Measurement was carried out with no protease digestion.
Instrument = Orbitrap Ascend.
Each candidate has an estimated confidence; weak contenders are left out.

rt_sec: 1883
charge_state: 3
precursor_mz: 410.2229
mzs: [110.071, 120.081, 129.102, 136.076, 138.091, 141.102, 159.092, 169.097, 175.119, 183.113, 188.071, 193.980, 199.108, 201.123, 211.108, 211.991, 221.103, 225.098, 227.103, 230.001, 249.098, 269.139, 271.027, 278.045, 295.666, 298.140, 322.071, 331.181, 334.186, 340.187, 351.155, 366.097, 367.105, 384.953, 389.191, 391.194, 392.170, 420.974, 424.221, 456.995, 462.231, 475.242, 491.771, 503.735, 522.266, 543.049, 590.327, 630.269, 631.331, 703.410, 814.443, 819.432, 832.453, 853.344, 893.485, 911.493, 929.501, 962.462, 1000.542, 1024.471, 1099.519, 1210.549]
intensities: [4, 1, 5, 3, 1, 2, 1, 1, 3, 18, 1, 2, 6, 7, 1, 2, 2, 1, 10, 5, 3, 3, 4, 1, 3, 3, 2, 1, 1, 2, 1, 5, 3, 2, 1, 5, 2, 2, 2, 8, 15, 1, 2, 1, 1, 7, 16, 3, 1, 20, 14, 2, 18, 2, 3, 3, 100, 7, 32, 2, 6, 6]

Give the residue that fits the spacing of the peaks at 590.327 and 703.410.
Observed difference: 113.083. Matching residue: leucine or isoleucine (L/I). Residue mass: 113.084.

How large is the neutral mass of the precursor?
Subtract 1.00728 from the m/z and multiply the result by 3: 1227.647 Da.

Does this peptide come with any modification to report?
No.

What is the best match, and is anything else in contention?
EVAPEIKASER
ID confidence: 0.99
Also possible: none found

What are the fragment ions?
175.119 is y1; 391.194 is y3; 462.231 is y4; 590.327 is y5; 295.666 is y5(2+); 703.410 is y6; 832.453 is y7; 929.501 is y8; 1000.542 is y9; 334.186 is y9(3+); 814.443 is y7-H2O; 911.493 is y8-H2O; 491.771 is y9-H2O(2+); 211.108 is b2-H2O; 201.123 is a2; 141.102 is int. AP-CO; 169.097 is int. AP; 199.108 is int. PE-CO; 227.103 is int. PE; 298.140 is int. APE; 340.187 is int. PEI